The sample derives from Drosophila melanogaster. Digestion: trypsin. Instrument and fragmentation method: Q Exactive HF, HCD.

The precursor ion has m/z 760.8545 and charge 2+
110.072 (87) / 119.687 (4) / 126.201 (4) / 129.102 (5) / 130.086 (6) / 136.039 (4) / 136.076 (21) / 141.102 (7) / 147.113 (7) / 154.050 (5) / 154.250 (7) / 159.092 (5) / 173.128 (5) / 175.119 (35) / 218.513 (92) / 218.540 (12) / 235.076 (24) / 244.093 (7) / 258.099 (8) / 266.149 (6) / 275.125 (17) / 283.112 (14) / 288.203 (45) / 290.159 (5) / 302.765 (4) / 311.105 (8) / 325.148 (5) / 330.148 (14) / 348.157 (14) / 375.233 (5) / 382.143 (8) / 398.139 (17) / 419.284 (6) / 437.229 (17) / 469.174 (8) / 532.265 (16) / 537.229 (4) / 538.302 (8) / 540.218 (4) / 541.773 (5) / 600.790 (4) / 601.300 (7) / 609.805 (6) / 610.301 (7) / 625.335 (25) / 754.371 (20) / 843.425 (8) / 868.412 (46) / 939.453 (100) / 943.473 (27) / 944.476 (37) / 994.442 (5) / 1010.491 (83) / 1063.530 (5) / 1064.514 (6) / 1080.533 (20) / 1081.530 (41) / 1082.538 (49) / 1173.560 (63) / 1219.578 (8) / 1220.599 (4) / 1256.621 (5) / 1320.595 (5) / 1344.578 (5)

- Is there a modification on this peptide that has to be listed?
  Yes, oxidation on M3.

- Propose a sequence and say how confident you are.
  ISM[+15.9949]YAANESYSIR [firm]

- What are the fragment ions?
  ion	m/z
y1	175.119
y2	288.203
y3	375.233
y4	538.302
y5	625.335
y6	754.371
y7	868.412
y8	939.453
y9	1010.491
y10	1173.560
y11	1320.595
b3	348.157
b3-H2O	330.148
a2	173.128
int. SM[+15.9949]	235.076
int. NE	244.093
int. M[+15.9949]Y-CO	283.112
int. M[+15.9949]Y	311.105
int. M[+15.9949]YA	382.143
int. SM[+15.9949]Y	398.139
int. SM[+15.9949]YA	469.174
imm(Y)	136.076

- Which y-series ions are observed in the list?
  y1, y2, y3, y4, y5, y6, y7, y8, y9, y10 and y11.

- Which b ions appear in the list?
  b3.

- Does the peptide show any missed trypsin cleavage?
  Missed sites: 0.

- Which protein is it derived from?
  Protein Obscurin (Obsc, A8DYP0), residues 3613 to 3625.